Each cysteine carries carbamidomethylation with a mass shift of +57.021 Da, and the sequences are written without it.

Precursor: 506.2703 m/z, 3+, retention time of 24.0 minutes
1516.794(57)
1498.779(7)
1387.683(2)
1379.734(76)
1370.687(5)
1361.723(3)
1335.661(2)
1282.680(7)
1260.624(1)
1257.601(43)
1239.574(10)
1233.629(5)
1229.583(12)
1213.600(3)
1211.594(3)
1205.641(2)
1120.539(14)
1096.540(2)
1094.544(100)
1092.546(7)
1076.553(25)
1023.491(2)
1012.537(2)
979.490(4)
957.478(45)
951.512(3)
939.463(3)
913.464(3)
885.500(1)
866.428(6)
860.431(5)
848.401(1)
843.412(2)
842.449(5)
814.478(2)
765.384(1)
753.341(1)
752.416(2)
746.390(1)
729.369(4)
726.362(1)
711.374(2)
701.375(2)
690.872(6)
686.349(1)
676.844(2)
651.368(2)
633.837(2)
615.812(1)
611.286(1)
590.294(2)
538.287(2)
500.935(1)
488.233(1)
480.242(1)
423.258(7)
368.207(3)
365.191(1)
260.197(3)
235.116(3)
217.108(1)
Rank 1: HPNRPYTLDYIK
Match probability: 99%
Chemical formula: C70H105N19O19
Calculated mass: 1515.7834 Da
Source protein: Acetyl-coenzyme A carboxylase carboxyl transferase subunit alpha (accA, A5FNY7)
Position in protein: 64-75
Taxon: Flavobacterium johnsoniae
Neutral mass: 1515.789 Da
Fragment ions: 217.108 is b2-H2O+, 235.116 is b2+, 260.197 is y2+, 368.207 is internal PNR, 423.258 is y3+, 488.233 is b4-NH3+, 538.287 is y4+, 651.368 is y5+, 676.844 is b11-H2O++, 729.369 is internal PNRPYT, 752.416 is y6+, 753.341 is internal PYTLDY, 765.384 is b6+, 866.428 is b7+, 1012.537 is y8+, 1094.544 is b9+, 1257.601 is b10+, 1282.680 is y10+, 1361.723 is y11-H2O+, 1370.687 is b11+, 1379.734 is y11+, 1516.794 is p+

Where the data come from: Taxonomy: Flavobacterium johnsoniae. Protein digestion was performed with trypsin. Spectrometer: timsTOF Pro.